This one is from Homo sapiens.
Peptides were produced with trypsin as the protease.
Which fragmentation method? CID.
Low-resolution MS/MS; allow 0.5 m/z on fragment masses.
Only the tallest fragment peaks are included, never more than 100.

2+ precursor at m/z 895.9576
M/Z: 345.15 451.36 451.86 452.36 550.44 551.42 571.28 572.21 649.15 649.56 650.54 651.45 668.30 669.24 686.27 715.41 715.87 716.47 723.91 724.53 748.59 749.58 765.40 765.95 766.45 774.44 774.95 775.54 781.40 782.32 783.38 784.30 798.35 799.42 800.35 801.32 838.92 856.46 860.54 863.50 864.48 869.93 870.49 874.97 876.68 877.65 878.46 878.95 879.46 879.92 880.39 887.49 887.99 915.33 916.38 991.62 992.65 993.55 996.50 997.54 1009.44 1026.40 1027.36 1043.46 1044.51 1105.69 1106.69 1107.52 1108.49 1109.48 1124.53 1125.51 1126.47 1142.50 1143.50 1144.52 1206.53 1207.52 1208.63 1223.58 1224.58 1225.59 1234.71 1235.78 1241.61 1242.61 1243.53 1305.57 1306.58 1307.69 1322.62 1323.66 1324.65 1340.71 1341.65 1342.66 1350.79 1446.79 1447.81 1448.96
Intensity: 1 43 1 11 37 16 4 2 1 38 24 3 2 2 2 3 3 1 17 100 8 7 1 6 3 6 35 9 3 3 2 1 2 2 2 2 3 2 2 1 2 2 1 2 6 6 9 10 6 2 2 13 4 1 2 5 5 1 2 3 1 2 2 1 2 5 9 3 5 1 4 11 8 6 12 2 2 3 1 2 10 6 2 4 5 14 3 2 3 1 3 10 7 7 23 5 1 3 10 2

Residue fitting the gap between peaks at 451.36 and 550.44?
Peak-to-peak difference 99.08; matches valine (V), residue mass 99.07.

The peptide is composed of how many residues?
Peptide length = 13 residues.

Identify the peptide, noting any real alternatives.
DQTPDENDQVVVK[TMTpro] (confident)

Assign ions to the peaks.
451.36  y1
550.44  y2
551.42  y2 isotope
649.56  y3
668.30  b6-H2O
723.91  y10²⁺
748.59  y4
774.44  y11²⁺
782.32  b7-H2O
876.68  y5
991.62  y6
1105.69  y7
1124.53  b10-H2O
1125.51  b10-NH3
1126.47  b10-NH3 isotope
1142.50  b10
1223.58  b11-H2O
1224.58  b11-NH3
1225.59  b11-NH3 isotope
1241.61  b11
1322.62  b12-H2O
1323.66  b12-NH3
1324.65  b12-NH3 isotope
1340.71  b12
1446.79  y10

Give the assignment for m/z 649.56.
mz=649.56; ion=y3; description=the last 3 residues (VVK), charge 1+

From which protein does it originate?
Insulin-like growth factor 2 mRNA-binding protein 3 (IGF2BP3, O00425), residues 526 to 538.

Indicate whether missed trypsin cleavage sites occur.
No site was missed.

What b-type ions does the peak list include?
b10, b11 and b12.